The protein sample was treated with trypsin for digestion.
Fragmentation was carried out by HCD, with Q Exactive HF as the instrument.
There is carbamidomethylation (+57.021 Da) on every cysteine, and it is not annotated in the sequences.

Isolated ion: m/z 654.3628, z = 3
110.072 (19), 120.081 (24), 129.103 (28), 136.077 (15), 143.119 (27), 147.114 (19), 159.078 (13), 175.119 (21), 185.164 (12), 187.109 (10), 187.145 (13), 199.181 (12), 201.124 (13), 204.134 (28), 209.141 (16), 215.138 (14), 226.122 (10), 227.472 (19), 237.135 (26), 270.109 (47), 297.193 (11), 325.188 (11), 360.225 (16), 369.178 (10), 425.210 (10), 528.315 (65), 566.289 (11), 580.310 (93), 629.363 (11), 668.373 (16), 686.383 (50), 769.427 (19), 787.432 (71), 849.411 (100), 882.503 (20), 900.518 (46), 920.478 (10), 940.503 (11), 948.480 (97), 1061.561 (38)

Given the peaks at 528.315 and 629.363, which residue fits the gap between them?
The peaks are 101.048 apart, matching threonine (T) with residue mass 101.048.

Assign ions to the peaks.
y(1) +K (147.114) | y(2) +G (204.134) | y(4) +GV (360.225) | y(6) +PA (528.315) | y(7) +T (629.363) | y(8) +G (686.383) | y(9) +T (787.432) | y(10) +L (900.518) | b(2) +HV (237.135) | b(5) +TLE (580.310) | b(8) +PGD (849.411) | b(8)++ (425.210) | b(9) +V (948.480) | b(10) +I (1061.561) | y(1)-H2O (129.103) | y(2)-NH3 (187.109) | y(8)-H2O (668.373) | y(9)-H2O (769.427) | y(10)-H2O (882.503) | a(2) (209.141) | internal-TG (159.078) | internal-TL-CO (187.145) | internal-VT (201.124) | internal-TL (215.138) | internal-PGD (270.109) | internal-PAGV (325.188) | internal-PGDV (369.178) | Imm-H (110.072)

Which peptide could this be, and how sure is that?
HVTLEPGDVILTGTPAGVGK
Assignment confidence: confident

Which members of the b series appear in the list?
b2, b5, b8, b9 and b10.